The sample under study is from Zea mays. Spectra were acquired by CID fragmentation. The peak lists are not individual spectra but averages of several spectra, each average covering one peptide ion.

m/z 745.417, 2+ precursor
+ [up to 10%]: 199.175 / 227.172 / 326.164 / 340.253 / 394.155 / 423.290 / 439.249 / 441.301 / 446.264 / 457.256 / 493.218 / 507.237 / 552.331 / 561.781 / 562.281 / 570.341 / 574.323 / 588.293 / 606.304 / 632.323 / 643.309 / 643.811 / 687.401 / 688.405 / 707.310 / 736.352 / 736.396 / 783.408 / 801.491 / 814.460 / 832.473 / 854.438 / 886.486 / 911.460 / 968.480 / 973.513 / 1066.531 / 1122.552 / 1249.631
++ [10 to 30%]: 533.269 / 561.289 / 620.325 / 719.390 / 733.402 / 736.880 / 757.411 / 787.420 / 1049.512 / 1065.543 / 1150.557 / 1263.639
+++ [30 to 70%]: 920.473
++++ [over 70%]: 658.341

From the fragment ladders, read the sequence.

Precursor m/z 745.417 at 2+ works out to 1488.819 Da neutral mass.

Start at 19.018 (water plus a proton) and follow the y series from the C-terminus:
y? 446.264: +427.246 = a stretch of undetermined residues
y? 561.289: +115.025 = maybe D
y? 658.341: +97.052 = P
y? 757.411: +99.070 = V
y? 920.473: +163.062 = Y
y? 1049.512: +129.039 = E
y? 1150.557: +101.045 = T
y? 1263.639: +113.082 = L/I
Subtract the last y ion from the whole peptide (MH+): 226.19 = maybe L/I + L/I

The b series goes from the N-terminus, and its starting value is a proton (1.007):
b2 227.172: +226.165 = maybe L/I + L/I
b3 340.253: +113.081 = L/I
b4 441.301: +101.048 = T
b5 570.341: +129.040 = E
b6 733.402: +163.061 = Y
b7 832.473: +99.071 = V

The steps fix <gap 226.165>LTEYVP<gap 115.025><gap 427.246>, where a mass stands for residues that they leave open. L stands for leucine or isoleucine, which have the same mass.

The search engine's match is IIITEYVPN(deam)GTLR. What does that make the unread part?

- II: calculated 226.168, observed 226.165
- N(deam): calculated 115.027, observed 115.025
- GTLR: calculated 427.254, observed 427.246
Total: 1488.819 Da calculated, 1488.819 Da from the precursor.

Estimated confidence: very strong
Marked peaks: 199.175: a(2); 227.172: b(2); 340.253: b(3); 394.155: internal-TEY; 423.290: b(4)-H2O; 441.301: b(4); 446.264: y(4); 457.256: internal-IITE; 493.218: internal-TEYV; 507.237: internal-ITEY; 552.331: b(5)-H2O; 561.289: y(5); 570.341: b(5); 632.323: y(11)^2+; 658.341: y(6); 733.402: b(6); 736.396: precursor-H2O^2+; 757.411: y(7); 814.460: b(7)-H2O; 832.473: b(7); 920.473: y(8); 1049.512: y(9); 1150.557: y(10); 1263.639: y(11)